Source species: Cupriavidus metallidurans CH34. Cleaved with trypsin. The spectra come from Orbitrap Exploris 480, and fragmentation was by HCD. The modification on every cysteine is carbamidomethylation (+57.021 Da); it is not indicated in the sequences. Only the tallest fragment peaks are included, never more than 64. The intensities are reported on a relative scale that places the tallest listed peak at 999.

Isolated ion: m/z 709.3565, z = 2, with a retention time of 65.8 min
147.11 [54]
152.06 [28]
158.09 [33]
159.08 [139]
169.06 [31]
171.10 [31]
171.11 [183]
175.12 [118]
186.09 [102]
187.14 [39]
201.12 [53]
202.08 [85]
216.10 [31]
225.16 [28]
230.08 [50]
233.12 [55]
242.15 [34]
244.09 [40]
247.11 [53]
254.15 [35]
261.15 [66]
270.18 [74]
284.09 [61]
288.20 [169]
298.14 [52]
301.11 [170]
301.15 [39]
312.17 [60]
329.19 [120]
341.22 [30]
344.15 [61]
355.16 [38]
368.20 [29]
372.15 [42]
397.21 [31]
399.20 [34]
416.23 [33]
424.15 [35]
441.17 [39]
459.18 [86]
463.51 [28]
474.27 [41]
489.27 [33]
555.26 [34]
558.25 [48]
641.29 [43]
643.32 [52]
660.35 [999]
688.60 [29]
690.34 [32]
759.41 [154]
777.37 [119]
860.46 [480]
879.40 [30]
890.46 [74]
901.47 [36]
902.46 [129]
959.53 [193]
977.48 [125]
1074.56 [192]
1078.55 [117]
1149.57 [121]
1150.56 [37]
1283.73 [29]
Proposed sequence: SAGQDVTVPFSPGR
Confidence in the match: confident, 99%
Could also be: none close
Modified residues: none
Elemental formula: C61H96N18O21
Calculated mass: 1416.6997 Da
Precursor mass error: -0.9 ppm
Explained intensity: 59%
Bond coverage: 10 of 13
Precursor neutral mass: 1416.698 Da
Order not shown by the fragments: S1-A2, P9-F10, P12-G13
What each peak is:
147.11 [54] "none"
152.06 [28] "none"
158.09 [33] "y1-NH3"
159.08 [139] "b2"
169.06 [31] "none"
171.10 [31] "none"
171.11 [183] "none"
175.12 [118] "y1"
186.09 [102] "internal GQ"
187.14 [39] "none"
201.12 [53] "internal VT"
202.08 [85] "none"
216.10 [31] "b3"
225.16 [28] "none"
230.08 [50] "none"
233.12 [55] "none"
242.15 [34] "none"
244.09 [40] "internal QD"
247.11 [53] "none"
254.15 [35] "none"
261.15 [66] "none"
270.18 [74] "none"
284.09 [61] "none"
288.20 [169] "none"
298.14 [52] "none"
301.11 [170] "internal GQD"
301.15 [39] "none"
312.17 [60] "y3-NH3"
329.19 [120] "y3"
341.22 [30] "none"
344.15 [61] "b4"
355.16 [38] "none"
368.20 [29] "none"
372.15 [42] "internal AGQD"
397.21 [31] "none"
399.20 [34] "y4-NH3"
416.23 [33] "y4"
424.15 [35] "none"
441.17 [39] "b5-H2O"
459.18 [86] "b5"
463.51 [28] "none"
474.27 [41] "none"
489.27 [33] "none"
555.26 [34] "none"
558.25 [48] "b6"
641.29 [43] "b7-H2O"
643.32 [52] "y6-NH3"
660.35 [999] "y6"
688.60 [29] "none"
690.34 [32] "none"
759.41 [154] "y7"
777.37 [119] "none"
860.46 [480] "y8"
879.40 [30] "none"
890.46 [74] "none"
901.47 [36] "none"
902.46 [129] "none"
959.53 [193] "y9"
977.48 [125] "none"
1074.56 [192] "y10"
1078.55 [117] "none"
1149.57 [121] "none"
1150.56 [37] "none"
1283.73 [29] "none"